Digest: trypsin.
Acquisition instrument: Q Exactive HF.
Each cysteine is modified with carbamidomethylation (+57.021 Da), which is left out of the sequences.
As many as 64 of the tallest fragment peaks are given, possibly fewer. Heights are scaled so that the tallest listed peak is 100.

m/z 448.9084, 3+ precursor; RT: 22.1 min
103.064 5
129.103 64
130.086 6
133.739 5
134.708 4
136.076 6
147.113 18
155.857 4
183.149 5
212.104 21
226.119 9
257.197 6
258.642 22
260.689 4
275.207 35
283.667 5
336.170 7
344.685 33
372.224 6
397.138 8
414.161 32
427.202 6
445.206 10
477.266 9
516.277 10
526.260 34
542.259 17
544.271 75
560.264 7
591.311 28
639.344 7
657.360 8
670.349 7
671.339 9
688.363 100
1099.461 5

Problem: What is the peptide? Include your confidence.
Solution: {"N(+0.98)GKGSVLPNSDKK": "98%"}

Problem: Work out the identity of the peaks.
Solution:
147.113  y1
275.207  y2
477.266  y4
591.311  y5
688.363  y6
344.685  y6++
445.206  b5
544.271  b6
657.360  b7
129.103  y1-H2O
130.086  y1-NH3
257.197  y2-H2O
372.224  y3-H2O
670.349  y6-H2O
671.339  y6-NH3
336.170  y6-NH3++
526.260  b6-H2O
639.344  b7-H2O
516.277  a6
212.104  internal-PN
414.161  internal-PNSD
542.259  internal-PNSDK

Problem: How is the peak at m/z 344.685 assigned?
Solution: The peak at m/z 344.685 is assigned to y6++, which represents the last 6 residues (PNSDKK), charge 2+.